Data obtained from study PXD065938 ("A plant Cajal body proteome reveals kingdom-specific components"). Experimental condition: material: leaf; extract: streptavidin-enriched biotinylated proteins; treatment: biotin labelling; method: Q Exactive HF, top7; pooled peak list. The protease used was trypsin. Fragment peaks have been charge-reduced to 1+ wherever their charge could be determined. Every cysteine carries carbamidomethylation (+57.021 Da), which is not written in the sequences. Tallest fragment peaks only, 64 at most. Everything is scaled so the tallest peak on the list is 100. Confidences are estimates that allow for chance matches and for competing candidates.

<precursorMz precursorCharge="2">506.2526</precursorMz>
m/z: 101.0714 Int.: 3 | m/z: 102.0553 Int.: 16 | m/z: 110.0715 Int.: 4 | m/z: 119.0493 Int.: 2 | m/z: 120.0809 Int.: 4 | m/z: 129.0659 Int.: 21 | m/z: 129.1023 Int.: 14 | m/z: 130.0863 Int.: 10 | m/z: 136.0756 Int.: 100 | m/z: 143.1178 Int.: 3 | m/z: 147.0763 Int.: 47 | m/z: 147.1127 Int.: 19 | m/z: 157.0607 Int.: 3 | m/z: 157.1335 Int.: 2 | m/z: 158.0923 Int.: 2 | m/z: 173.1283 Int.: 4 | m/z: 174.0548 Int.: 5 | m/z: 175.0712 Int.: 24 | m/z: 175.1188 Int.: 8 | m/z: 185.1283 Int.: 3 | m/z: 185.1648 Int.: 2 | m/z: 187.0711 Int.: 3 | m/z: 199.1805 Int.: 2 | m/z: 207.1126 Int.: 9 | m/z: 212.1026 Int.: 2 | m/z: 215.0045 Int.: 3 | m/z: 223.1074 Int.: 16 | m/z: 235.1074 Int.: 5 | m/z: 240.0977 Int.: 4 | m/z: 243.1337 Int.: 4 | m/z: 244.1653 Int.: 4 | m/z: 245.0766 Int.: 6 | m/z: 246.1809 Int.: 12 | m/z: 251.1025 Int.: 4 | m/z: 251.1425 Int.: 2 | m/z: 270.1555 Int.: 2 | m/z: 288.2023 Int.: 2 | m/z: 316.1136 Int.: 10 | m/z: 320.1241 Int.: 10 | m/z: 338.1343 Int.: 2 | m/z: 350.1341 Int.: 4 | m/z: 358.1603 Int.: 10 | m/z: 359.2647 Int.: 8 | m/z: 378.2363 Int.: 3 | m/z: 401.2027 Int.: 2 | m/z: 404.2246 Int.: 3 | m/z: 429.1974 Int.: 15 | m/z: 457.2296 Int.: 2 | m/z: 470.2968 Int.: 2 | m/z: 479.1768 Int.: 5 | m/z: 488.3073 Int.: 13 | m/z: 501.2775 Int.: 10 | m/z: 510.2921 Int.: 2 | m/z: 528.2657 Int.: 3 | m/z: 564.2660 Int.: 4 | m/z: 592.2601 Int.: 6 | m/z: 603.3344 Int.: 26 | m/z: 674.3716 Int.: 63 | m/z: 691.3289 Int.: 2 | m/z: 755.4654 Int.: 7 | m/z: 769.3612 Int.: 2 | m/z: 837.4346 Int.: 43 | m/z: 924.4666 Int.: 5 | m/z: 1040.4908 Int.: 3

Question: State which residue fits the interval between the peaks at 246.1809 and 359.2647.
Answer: The interval measures 113.0838 and matches leucine or isoleucine (L/I), residue mass 113.0841.

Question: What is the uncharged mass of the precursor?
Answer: 1010.491 Da = 2 × (m/z − 1.00728).

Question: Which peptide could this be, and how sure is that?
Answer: SSYADELVK, 0.99

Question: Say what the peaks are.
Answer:
  102.0553 Imm-E
  129.1023 y1-H2O
  130.0863 y1-NH3
  136.0756 Imm-Y
  147.0763 a2
  147.1127 y1
  157.0607 b2-H2O
  175.0712 b2
  187.0711 AD internal
  207.1126 YA-CO internal
  223.1074 SY-CO internal
  235.1074 YA internal
  243.1337 EL internal
  245.0766 DE internal
  246.1809 y2
  251.1025 SY internal
  316.1136 ADE internal
  320.1241 b3-H2O
  338.1343 b3
  350.1341 YAD internal
  358.1603 DEL internal
  359.2647 y3
  429.1974 ADEL internal
  457.2296 DELV internal
  470.2968 y4-H2O
  479.1768 YADE internal
  488.3073 y4
  603.3344 y5
  674.3716 y6
  837.4346 y7
  924.4666 y8

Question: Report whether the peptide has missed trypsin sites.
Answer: None.

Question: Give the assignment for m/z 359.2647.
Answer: Peak m/z 359.2647 -> y3: the last 3 residues (LVK), charge 1+.

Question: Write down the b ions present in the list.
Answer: b2 and b3.

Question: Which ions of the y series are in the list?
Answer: y1, y2, y3, y4, y5, y6, y7 and y8.